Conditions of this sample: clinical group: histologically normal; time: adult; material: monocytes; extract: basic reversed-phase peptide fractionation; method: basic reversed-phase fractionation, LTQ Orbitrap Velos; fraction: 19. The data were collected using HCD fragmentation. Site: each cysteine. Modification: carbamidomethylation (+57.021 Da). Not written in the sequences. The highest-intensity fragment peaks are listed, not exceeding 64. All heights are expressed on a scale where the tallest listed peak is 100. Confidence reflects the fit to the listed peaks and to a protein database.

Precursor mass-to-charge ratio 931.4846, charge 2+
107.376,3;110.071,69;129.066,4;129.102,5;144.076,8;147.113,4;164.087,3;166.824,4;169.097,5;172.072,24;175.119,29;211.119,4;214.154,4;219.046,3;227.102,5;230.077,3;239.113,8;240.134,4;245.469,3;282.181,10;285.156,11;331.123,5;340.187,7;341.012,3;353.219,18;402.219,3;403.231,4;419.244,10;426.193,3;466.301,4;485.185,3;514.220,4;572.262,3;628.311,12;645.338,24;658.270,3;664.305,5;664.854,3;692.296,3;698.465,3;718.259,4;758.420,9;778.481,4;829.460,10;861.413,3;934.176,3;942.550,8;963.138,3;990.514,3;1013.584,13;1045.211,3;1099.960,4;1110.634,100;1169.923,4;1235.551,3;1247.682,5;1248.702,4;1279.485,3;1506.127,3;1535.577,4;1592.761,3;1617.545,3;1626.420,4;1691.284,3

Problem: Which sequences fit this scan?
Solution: (+43.01)-QLNDTHPALAIPELMR, 99%

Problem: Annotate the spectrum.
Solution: 110.07 [H immonium], 144.08 [a1], 169.10 [internal PA], 172.07 [b1], 175.12 [y1], 211.12 [internal TH-CO], 227.10 [internal PE], 230.08 [internal ND], 239.11 [internal TH], 282.18 [internal PAL], 285.16 [b2], 331.12 [internal NDT], 340.19 [internal IPE], 353.22 [internal PALA], 402.22 [y3-NH3], 419.24 [y3], 466.30 [internal PALAI], 514.22 [b4], 628.31 [y5-NH3], 645.34 [y5], 758.42 [y6], 829.46 [y7], 942.55 [y8], 1013.58 [y9], 1110.63 [y10], 1247.68 [y11]

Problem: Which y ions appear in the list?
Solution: y1, y3, y5, y6, y7, y8, y9, y10 and y11.

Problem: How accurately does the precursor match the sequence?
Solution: The theoretical m/z is 931.4831, which gives an error of +1.6 ppm.

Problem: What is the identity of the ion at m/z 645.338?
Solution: The ion y5 gives the peak at m/z 645.338; it corresponds to the last 5 residues (PELMR), charge 1+.

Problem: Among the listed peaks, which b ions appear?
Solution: b1, b2 and b4.